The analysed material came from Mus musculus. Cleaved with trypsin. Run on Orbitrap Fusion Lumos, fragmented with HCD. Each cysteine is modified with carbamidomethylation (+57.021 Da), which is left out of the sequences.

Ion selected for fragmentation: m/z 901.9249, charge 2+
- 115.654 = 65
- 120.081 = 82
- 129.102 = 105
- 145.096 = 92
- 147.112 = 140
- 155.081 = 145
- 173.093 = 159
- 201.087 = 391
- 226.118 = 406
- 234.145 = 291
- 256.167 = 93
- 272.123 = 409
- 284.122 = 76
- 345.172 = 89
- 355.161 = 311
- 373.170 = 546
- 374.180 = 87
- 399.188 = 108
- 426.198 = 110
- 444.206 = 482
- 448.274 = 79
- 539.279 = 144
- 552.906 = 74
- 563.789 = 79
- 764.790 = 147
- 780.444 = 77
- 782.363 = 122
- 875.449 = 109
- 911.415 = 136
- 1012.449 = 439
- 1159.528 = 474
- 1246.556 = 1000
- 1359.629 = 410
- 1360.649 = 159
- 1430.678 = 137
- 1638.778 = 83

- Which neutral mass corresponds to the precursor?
  That works out to 1801.835 Da: (m/z − 1.00728) × 2.

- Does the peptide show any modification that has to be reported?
  No, nothing to report.

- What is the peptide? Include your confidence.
    ATAEALSFTECSSTISK - confident

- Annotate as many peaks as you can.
  Imm-F	120.08
y1-H2O	129.10
a2	145.10
y1	147.11
b2-H2O	155.08
b2	173.09
internal-AE	201.09
b3-H2O	226.12
y2	234.15
internal-AEA	272.12
b4-H2O	355.16
b4	373.17
b5-H2O	426.20
b5	444.21
y4	448.27
b6-H2O	539.28
y7	782.36
y8	911.42
y9	1012.45
y10	1159.53
y11	1246.56
y12	1359.63
y13	1430.68

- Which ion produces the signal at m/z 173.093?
  m/z 173.093 = b2; the first 2 residues (AT), charge 1+.

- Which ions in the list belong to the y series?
  y1, y2, y4, y7, y8, y9, y10, y11, y12 and y13.